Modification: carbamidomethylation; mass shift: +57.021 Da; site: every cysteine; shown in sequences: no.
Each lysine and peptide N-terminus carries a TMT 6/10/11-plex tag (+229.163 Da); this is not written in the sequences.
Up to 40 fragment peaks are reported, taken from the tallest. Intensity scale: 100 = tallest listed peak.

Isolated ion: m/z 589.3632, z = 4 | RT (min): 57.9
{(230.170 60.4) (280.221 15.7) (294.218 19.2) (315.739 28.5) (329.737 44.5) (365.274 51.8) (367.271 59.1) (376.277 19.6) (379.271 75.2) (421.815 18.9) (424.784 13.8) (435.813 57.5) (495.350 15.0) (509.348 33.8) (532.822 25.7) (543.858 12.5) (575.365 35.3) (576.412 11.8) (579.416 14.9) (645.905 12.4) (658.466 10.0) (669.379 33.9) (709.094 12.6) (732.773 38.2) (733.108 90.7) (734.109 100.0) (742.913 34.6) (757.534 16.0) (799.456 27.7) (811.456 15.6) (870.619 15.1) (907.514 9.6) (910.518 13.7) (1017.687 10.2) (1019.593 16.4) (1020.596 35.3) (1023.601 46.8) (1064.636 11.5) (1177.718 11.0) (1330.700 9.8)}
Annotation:
mz,ion
376.277,y1
367.271,y2^2
424.784,y3^2
1064.636,y5
532.822,y5^2
669.379,y7^2
742.913,y8^2
799.456,y9^2
294.218,b1^2
658.466,b2
329.737,b2^2
757.534,b3
379.271,b3^2
870.619,b4
435.813,b4^2
1017.687,b5
509.348,b5^2
1177.718,b6
645.905,b7^2
811.456,b10^2
230.170,tag ion
Proposed peptides:
  KAVLFCLSEDKK, 0.99
Theoretical neutral mass: 2353.4215 Da; Mass error: +0.9 ppm; Explained intensity: 51%; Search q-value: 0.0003; Neutral mass: 2353.424 Da

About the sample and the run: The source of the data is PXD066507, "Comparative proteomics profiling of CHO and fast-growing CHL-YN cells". Sampled organism(s): Cricetulus griseus. Sample details: tmt channels: CHO-K1-IgG cells, CHL-YN-IgG cells, lung tissue (triplicates); fraction: 23. The protease here was trypsin. Instrument and fragmentation method: Orbitrap Fusion Lumos, HCD.